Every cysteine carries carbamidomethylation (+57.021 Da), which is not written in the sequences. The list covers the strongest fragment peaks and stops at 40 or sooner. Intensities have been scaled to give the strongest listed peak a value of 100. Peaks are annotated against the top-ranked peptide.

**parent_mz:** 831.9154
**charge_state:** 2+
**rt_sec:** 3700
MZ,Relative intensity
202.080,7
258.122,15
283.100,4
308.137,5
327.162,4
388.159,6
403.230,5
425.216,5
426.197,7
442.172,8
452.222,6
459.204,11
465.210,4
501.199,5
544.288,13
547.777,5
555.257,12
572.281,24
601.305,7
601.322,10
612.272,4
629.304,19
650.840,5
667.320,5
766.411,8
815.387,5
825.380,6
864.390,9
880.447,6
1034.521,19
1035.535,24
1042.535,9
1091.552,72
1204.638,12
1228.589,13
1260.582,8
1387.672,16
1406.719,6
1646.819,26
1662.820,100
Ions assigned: {"y3": 403.23, "y6": 766.41, "y7": 880.45, "y9": 1034.52, "y10": 1091.55, "y11": 1204.64, "b2": 258.12, "b4": 459.20, "b5": 572.28, "b6": 629.30, "b12": 1260.58, "y12-H2O++": 650.84, "y13-H2O": 1387.67, "b4-NH3": 442.17, "b5-NH3": 555.26, "b6-NH3": 612.27, "a5": 544.29, "a6": 601.31, "precursor": 1662.82, "int(SN)": 202.08, "int(WSN)": 388.16}
Possible sequences: {"AWSNLGPGNYTVEVR": "99%"}
Chemical formula: C74H111N21O23; Theoretical neutral mass: 1661.8162 Da; Error: +0.0 ppm; Intensity explained: 70%; Protein: SprB (sprB, A1E5U5); Protein positions: 490-504; Precursor neutral mass: 1661.816 Da; Residues whose order the peaks leave open: A1-W2, S3-N4, P7-G8, Y10-V12, E13-R15

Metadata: The sample analysed here came from Flavobacterium johnsoniae. Sample conditions: medium: CYE medium. Peptides were produced with trypsin as the protease. Data acquired on timsTOF Pro.